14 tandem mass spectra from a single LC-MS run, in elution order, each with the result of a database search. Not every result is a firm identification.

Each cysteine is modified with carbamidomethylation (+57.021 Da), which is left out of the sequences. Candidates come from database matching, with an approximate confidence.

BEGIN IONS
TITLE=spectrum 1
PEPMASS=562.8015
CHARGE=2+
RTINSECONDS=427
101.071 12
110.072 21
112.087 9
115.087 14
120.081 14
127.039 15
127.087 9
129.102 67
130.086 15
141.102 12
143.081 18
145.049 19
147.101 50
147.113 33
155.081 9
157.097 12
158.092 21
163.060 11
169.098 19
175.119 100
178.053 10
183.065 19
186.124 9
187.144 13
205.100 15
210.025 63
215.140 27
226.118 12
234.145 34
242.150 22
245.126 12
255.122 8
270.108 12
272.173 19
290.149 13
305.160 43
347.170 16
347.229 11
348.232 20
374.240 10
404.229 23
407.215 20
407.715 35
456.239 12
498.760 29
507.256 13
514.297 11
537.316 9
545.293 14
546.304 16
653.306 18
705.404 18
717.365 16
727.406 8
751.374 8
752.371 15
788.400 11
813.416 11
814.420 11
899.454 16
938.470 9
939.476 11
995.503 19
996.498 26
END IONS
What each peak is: 175.12 = y1 | 404.23 = y4 | 813.42 = y9 | 407.22 = y9^2 | 143.08 = b2 | 158.09 = y1-17 | 245.13 = y2-17 | 115.09 = a2 | 186.12 = a3 | 112.09 = imm. R-17 | 407.72 = y9^2 13C | 814.42 = y9 13C
Plausible peptides:
1. AAAPPPAGSAASR isolated at M+1 (unlikely)

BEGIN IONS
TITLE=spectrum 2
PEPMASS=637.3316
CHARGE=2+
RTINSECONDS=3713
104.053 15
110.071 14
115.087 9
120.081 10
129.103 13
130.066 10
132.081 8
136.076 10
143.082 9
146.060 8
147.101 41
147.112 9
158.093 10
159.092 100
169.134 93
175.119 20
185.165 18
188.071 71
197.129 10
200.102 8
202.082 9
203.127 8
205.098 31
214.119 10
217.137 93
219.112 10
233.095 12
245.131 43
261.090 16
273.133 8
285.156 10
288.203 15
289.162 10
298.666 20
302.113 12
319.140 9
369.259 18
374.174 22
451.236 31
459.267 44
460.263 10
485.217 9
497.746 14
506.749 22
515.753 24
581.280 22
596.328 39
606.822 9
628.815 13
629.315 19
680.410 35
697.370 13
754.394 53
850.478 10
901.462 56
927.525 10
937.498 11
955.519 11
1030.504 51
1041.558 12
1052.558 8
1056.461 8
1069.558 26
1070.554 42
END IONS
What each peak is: 205.10 = y1 | 319.14 = y2 | 369.26 = b3 | 680.41 = b6 | 955.52 = b9 | 1069.56 = b10 | 302.11 = y2-17 | 850.48 = b8-18 | 937.50 = b9-18 | 185.17 = a2 | 927.53 = a9 | 628.82 = precursor-17^2 | 159.09 = imm. W | 629.32 = precursor-17^2 13C
Plausible peptides:
1. LVRPVDTSSNW (likely)

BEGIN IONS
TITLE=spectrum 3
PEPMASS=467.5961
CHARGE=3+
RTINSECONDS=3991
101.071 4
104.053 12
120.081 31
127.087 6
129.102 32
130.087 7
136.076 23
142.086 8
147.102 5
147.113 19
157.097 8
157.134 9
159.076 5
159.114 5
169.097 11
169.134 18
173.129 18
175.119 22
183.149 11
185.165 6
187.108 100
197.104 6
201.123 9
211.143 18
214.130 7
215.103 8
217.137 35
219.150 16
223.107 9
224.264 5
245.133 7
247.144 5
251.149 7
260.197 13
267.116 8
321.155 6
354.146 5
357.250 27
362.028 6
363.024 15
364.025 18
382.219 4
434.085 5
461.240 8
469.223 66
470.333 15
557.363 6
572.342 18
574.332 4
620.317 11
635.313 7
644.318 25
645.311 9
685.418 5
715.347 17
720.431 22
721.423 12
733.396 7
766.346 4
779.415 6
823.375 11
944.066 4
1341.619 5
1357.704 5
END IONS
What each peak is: 147.11 = y1 | 260.20 = y2 | 357.25 = y3 | 572.34 = y5 | 685.42 = y6 | 214.13 = b2 | 382.22 = b4 | 644.32 = b6 | 715.35 = b7 | 129.10 = y1-18 | 130.09 = y1-17 | 197.10 = b2-17 | 101.07 = imm. Q | 120.08 = imm. F
Plausible peptides:
1. GRPAFDAISQPLK isolated at M+1 (confident)

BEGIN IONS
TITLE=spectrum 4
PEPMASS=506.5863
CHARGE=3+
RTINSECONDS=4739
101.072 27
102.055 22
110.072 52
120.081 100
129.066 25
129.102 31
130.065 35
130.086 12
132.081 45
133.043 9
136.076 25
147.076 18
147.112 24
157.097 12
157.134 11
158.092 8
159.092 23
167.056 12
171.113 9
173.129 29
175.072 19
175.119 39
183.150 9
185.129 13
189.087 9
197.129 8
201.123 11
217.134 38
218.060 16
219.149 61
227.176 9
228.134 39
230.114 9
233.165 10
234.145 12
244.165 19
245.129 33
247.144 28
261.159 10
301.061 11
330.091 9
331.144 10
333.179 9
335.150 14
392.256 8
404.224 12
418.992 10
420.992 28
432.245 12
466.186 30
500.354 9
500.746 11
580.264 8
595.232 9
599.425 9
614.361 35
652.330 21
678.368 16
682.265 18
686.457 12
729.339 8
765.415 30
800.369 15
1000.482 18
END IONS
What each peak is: 147.11 = y1 | 333.18 = y3 | 432.25 = y4 | 729.34 = y6 | 800.37 = y7 | 1000.48 = y9 | 500.75 = y9^2 | 175.07 = b2 | 129.10 = y1-18 | 130.09 = y1-17 | 147.08 = a2 | 102.06 = imm. E | 110.07 = imm. H | 120.08 = imm. F | 133.04 = imm. C(cam)
Plausible peptides:
1. SSPFVSLACHVGEK (probable)

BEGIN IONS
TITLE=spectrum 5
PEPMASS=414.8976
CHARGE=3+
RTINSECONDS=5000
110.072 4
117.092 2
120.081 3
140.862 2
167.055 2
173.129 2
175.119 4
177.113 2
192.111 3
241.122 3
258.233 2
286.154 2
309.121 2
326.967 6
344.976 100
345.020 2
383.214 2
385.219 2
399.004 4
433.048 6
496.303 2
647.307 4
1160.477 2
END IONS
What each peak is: 175.12 = y1 | 383.21 = y3 | 192.11 = y3^2 | 496.30 = y4 | 385.22 = b3 | 110.07 = imm. H | 120.08 = imm. F
Plausible peptides:
1. RDLFDVLHAR isolated at M+1 (probable)

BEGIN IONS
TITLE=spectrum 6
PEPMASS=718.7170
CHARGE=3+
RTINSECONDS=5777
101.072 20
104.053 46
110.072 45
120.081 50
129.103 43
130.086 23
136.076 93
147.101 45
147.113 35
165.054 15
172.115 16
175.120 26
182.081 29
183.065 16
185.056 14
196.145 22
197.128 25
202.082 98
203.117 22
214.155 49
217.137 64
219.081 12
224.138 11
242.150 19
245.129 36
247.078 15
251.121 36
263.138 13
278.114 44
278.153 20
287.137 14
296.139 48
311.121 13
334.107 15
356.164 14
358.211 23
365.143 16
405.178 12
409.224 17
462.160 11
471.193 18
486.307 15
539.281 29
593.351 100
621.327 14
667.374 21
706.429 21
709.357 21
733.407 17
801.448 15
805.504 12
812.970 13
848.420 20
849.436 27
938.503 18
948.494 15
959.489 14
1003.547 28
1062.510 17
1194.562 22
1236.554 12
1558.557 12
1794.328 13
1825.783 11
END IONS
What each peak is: 175.12 = y1 | 593.35 = y5 | 706.43 = y6 | 805.50 = y7 | 801.45 = y15^2 | 1003.55 = y19^2 | 1062.51 = b10 | 251.12 = a2 | 287.14 = int TGQ | 405.18 = int MATT | 101.07 = imm. Q | 104.05 = imm. M | 110.07 = imm. H | 120.08 = imm. F
Plausible peptides:
1. FMATTRPDAATGQVLPALHR isolated at M+1 (probable)

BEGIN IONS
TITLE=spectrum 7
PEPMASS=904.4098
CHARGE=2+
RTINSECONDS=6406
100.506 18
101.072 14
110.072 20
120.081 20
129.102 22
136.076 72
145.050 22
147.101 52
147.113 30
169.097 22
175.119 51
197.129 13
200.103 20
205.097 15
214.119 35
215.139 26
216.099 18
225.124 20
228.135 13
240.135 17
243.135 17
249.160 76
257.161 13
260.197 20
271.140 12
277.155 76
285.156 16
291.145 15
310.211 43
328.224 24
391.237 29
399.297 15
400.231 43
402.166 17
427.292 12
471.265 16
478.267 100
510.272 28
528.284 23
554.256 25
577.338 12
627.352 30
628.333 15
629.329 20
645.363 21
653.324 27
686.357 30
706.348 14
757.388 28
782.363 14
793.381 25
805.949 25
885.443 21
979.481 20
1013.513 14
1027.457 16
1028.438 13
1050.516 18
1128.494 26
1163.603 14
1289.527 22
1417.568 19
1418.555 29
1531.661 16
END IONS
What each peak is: 175.12 = y1 | 554.26 = y4 | 653.32 = y5 | 782.36 = y6 | 1027.46 = y8 | 1128.49 = y9 | 1417.57 = y11 | 277.16 = b2 | 249.16 = a2 | 136.08 = imm. Y
Plausible peptides:
1. YLLECTNMEVTYDR isolated at M+1 (confident)

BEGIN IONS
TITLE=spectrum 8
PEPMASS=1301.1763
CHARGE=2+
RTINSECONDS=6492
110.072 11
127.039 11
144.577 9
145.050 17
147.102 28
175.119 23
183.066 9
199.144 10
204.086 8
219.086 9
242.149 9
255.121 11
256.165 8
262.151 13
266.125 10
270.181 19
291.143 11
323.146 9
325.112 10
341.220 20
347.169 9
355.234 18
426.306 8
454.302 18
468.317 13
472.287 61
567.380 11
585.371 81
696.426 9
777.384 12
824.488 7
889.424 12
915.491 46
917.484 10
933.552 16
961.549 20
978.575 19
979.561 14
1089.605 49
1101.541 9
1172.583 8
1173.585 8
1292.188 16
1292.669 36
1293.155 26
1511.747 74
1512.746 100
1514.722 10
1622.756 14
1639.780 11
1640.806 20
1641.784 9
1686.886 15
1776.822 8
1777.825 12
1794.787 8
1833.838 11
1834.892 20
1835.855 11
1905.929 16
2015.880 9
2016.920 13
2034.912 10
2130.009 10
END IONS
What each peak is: 175.12 = y1 | 262.15 = y2 | 472.29 = y4 | 585.37 = y5 | 915.49 = y9 | 1101.54 = y11 | 1172.58 = y12 | 1512.75 = y15 | 1640.81 = y16 | 1777.83 = y17 | 889.42 = y17^2 | 1834.89 = y18 | 1905.93 = y19 | 2034.91 = y20 | 199.14 = b2 | 270.18 = b3 | 341.22 = b4 | 454.30 = b5 | 567.38 = b6 | 696.43 = b7 | 824.49 = b9 | 961.55 = b10 | 1089.61 = b11 | 2130.01 = b22 | 1622.76 = y16-18 | 2016.92 = y20-18 | 426.31 = a5 | 933.55 = a10 | 1292.67 = precursor-17^2 | 242.15 = int VAA | 256.17 = int AAL | 266.13 = int HQ | 323.15 = int GHQ | 355.23 = int VAAL | 110.07 = imm. H | 1173.59 = y12 13C
Plausible peptides:
1. VVAALLEAGHQPN[Deamidated]QAADTGGDIPLSR (possible)
2. VVAALLEAGHQPNQ[Deamidated]AADTGGDIPLSR (possible)
The site of the modification is ambiguous.

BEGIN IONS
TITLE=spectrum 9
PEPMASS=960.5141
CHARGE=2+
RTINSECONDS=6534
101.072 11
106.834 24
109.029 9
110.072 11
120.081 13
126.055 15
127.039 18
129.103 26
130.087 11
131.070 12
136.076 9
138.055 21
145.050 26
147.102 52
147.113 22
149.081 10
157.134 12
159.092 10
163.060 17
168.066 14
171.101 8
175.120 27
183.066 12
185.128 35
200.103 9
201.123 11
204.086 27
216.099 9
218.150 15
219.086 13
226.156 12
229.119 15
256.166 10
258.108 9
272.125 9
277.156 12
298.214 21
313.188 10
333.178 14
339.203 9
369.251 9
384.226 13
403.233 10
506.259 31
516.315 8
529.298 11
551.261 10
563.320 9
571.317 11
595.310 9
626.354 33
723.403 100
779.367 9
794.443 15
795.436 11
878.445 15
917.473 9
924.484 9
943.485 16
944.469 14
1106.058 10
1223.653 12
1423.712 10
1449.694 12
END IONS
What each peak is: 147.11 = y1 | 218.15 = y2 | 333.18 = y3 | 529.30 = y5 | 626.35 = y6 | 723.40 = y7 | 794.44 = y8 | 185.13 = b2 | 298.21 = b3 | 369.25 = b4 | 129.10 = y1-18 | 130.09 = y1-17 | 201.12 = y2-17 | 157.13 = a2 | 256.17 = int ALA | 272.13 = int AEA | 313.19 = int LAQ | 384.23 = int ALAQ | 506.26 = int PPPVD | 101.07 = imm. Q
Plausible peptides:
1. LALAQAEAEVEAPPPVDAK isolated at M+1 (confident)

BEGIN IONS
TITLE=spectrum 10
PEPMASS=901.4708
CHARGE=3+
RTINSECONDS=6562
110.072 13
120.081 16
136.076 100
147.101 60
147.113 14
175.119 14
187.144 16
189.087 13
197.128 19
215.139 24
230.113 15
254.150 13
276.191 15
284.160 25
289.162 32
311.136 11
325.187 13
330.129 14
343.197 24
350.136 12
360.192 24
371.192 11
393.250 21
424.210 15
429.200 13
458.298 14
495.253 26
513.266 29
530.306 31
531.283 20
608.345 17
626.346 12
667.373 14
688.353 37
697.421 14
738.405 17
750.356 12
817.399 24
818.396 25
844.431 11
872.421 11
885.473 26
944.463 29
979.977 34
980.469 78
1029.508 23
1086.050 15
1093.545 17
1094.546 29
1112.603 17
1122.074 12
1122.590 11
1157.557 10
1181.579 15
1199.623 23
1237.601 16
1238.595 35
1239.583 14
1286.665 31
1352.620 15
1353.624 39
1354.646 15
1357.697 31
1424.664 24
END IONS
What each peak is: 147.11 = y1 | 393.25 = y3 | 197.13 = y3^2 | 530.31 = y4 | 667.37 = y5 | 738.41 = y6 | 885.47 = y7 | 1112.60 = y10 | 1199.62 = y11 | 1286.67 = y12 | 1357.70 = y13 | 872.42 = y19^2 | 944.46 = y21^2 | 979.98 = y22^2 | 1029.51 = y23^2 | 1086.05 = y24^2 | 189.09 = b2 | 531.28 = b6 | 284.16 = b3-18 | 371.19 = b4-18 | 513.27 = b6-18 | 626.35 = b7-18 | 230.11 = int SAA | 343.20 = int LSAA | 110.07 = imm. H | 120.08 = imm. F
Plausible peptides:
1. STLSAALVASGGGSGGAASSGAVFAHHFVK isolated at M+1 (probable)

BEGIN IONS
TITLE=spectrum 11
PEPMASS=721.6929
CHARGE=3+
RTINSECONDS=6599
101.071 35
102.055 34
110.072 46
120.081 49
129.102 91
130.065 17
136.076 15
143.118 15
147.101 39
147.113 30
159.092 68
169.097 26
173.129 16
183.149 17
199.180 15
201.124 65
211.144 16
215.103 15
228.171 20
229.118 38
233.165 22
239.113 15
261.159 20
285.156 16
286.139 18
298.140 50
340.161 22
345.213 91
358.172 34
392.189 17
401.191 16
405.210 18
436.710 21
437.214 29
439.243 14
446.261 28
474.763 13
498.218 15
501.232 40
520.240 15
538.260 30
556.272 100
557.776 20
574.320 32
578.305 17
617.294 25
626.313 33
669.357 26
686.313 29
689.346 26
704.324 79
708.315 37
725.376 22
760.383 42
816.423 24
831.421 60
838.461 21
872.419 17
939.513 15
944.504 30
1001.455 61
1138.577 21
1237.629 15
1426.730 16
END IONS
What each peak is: 147.11 = y1 | 261.16 = y2 | 405.21 = y4 | 520.24 = y5 | 708.32 = y7 | 285.16 = b3 | 578.31 = b6 | 725.38 = b7 | 838.46 = b8 | 939.51 = b9 | 129.10 = y1-18 | 143.12 = a2 | 110.07 = imm. H | 120.08 = imm. F | 159.09 = imm. W
Plausible peptides:
1. AVNGHVFITWDTLSTDGSNK isolated at M+1 (confident)

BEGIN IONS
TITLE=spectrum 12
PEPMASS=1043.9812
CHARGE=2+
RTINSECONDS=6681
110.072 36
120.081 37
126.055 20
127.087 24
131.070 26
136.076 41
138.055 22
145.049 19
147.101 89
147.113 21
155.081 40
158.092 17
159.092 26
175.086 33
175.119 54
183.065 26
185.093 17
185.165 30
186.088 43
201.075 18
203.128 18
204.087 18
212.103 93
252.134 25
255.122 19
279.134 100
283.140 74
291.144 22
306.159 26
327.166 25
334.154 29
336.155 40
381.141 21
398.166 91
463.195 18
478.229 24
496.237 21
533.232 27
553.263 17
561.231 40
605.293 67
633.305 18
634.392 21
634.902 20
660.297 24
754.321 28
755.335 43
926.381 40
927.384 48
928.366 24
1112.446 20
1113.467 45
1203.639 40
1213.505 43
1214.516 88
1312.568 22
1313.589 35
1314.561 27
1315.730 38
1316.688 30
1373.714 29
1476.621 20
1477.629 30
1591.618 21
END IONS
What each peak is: 175.12 = y1 | 754.32 = y6 | 926.38 = y8 | 1112.45 = y9 | 1213.51 = y10 | 1312.57 = y11 | 158.09 = y1-17 | 185.17 = a2 | 136.08 = imm. Y | 159.09 = imm. W | 927.38 = y8 13C | 1214.52 = y10 13C
Plausible peptides:
1. VLPNADYVTWGDYAANCR isolated at M+2 (probable)

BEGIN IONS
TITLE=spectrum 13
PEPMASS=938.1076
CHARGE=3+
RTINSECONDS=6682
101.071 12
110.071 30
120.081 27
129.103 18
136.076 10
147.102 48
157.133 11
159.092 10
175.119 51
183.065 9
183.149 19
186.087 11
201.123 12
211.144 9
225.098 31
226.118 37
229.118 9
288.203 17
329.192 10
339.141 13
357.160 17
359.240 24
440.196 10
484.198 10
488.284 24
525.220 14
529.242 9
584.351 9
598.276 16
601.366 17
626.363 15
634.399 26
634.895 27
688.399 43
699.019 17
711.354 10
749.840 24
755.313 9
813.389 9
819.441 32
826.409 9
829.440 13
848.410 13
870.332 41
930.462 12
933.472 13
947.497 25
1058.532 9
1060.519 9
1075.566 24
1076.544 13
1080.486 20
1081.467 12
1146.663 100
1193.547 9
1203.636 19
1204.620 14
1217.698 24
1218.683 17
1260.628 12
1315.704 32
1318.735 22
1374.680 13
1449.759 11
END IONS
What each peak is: 175.12 = y1 | 288.20 = y2 | 359.24 = y3 | 488.28 = y4 | 601.37 = y5 | 688.40 = y6 | 819.44 = y7 | 947.50 = y8 | 1075.57 = y9 | 1260.63 = y11 | 1374.68 = y12 | 225.10 = b2 | 339.14 = b3 | 525.22 = b4 | 755.31 = b6 | 870.33 = b7 | 484.20 = b8^2 | 1080.49 = b9 | 1193.55 = b10 | 930.46 = y8-17 | 1058.53 = y9-17 | 183.15 = int PI-28 | 186.09 = int GQ | 201.12 = int SI | 211.14 = int PI | 229.12 = int LD | 101.07 = imm. Q | 110.07 = imm. H | 159.09 = imm. W
Plausible peptides:
1. SHNWTEDPILDENGQQQMSIEAIR isolated at M+1 (confident)

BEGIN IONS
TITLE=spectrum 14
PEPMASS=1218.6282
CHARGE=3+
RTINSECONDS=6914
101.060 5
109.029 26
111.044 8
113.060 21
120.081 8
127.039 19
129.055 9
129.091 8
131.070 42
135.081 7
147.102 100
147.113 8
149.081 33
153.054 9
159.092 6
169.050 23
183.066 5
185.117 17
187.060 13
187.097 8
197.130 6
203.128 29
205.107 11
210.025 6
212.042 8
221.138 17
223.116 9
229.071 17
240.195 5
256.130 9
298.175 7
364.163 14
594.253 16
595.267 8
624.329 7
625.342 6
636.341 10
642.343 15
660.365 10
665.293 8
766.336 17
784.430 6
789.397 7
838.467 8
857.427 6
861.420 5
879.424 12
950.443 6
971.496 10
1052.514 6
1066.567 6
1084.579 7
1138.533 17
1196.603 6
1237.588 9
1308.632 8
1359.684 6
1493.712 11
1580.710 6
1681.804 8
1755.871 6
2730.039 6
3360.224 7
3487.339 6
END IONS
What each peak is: 147.11 = y1 | 364.16 = y3 | 594.25 = y5 | 665.29 = y6 | 766.34 = y7 | 879.42 = y8 | 950.44 = y9 | 1138.53 = y11 | 1237.59 = y12 | 1308.63 = y13 | 1493.71 = y16 | 1681.80 = y18 | 660.37 = b7 | 789.40 = b8 | 861.42 = y8-18 | 256.13 = b3-18 | 642.34 = b7-18 | 971.50 = b10-18 | 1084.58 = b11-18 | 298.18 = int PVT | 159.09 = imm. W
Plausible peptides:
1. ATTATTIEVTLPVTSVIWSTSGGAAVSTALTATECGK isolated at M+1 (probable)

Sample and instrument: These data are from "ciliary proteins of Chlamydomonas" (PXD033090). The sample was taken from Chlamydomonas reinhardtii. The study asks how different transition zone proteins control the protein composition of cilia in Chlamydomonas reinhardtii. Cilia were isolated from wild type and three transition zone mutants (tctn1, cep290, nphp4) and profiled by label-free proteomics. Sample conditions: strain: 21gr (CC-1690, mt+); genotype: wild type; material: cilia. Proteins were digested with trypsin. Fragmentation: HCD; instrument: Q Exactive HF.